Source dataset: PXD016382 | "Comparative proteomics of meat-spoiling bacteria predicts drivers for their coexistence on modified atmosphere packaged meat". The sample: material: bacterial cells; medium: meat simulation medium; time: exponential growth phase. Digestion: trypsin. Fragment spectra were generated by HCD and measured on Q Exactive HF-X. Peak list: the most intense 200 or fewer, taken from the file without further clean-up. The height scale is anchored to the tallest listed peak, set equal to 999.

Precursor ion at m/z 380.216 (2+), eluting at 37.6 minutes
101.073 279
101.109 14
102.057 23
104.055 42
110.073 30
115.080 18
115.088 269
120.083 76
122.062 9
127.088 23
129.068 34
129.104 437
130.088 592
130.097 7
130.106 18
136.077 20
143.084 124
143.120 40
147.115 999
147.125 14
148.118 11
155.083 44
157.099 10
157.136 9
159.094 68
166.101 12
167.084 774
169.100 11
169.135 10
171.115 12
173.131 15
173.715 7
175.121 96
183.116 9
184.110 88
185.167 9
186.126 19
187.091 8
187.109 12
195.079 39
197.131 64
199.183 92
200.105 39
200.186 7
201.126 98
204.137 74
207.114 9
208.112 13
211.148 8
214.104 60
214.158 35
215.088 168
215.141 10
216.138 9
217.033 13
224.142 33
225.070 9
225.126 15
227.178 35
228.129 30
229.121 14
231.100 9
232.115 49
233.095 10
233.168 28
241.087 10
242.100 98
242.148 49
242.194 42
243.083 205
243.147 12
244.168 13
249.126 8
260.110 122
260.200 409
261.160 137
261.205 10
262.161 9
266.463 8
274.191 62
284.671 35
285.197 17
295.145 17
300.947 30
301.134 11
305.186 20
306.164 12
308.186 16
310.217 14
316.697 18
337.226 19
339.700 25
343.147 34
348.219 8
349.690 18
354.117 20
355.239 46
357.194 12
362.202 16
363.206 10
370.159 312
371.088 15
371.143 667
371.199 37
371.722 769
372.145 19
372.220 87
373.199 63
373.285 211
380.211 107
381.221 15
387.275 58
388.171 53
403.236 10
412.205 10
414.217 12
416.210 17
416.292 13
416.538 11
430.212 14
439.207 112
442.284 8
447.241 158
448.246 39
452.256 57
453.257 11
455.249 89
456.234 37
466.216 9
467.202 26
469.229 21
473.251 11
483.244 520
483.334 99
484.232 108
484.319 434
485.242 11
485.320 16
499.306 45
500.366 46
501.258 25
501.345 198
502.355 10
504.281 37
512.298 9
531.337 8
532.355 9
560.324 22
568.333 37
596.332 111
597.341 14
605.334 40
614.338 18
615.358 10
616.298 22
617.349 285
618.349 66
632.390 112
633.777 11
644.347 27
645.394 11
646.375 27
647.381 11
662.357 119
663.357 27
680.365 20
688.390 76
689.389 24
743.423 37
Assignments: 147.115 -> y1; 204.137 -> y2; 261.160 -> y3; 447.241 -> y4; 560.324 -> y5; 617.349 -> y6; 688.390 -> y7; 143.084 -> b2; 200.105 -> b3; 129.104 -> y1-H2O; 130.088 -> y1-NH3; 186.126 -> y2-H2O; 187.109 -> y2-NH3; 243.147 -> y3-H2O; 430.212 -> y4-NH3; 115.088 -> a2; 301.134 -> int WGG; 357.194 -> int GLW; 414.217 -> int GLWG; 101.109 -> imm(K); 159.094 -> imm(W); 130.106 -> y1-H2O isotope; 148.118 -> y1 isotope; 262.161 -> y3 isotope; 448.246 -> y4 isotope; 618.349 -> y6 isotope; 689.389 -> y7 isotope
Interpretation: AAGLWGGK
How sure: almost certain, 99%
PTMs: none
Intensity explained: 28%
Precursor neutral mass: 758.417 Da
Residues whose order the peaks leave open: none